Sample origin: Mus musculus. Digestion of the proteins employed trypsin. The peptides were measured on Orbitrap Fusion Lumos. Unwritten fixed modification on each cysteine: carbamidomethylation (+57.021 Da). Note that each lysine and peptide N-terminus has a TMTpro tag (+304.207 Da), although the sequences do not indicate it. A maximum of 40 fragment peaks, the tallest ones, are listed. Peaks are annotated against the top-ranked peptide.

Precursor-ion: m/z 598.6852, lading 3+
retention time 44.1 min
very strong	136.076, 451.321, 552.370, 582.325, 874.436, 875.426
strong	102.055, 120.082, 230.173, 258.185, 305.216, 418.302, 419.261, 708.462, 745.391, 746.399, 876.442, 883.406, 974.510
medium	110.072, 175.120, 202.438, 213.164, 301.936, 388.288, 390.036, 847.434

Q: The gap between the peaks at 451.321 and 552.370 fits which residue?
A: A residue mass of 101.048, that of threonine (T), matches the observed gap of 101.049.

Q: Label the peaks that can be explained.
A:
mz,ion
451.32,y1 +K
552.37,y2 +T
708.46,y4 +GV
419.26,b1 +N
582.33,b2 +Y
745.39,b3 +Y
874.44,b4 +E
102.06,imm. E
136.08,imm. Y
305.22,cleaved tag

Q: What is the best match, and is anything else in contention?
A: NYYEVLGVTK 99%

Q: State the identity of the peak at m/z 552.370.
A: Identity of m/z 552.370: y2 - the last 2 residues (TK), charge 1+.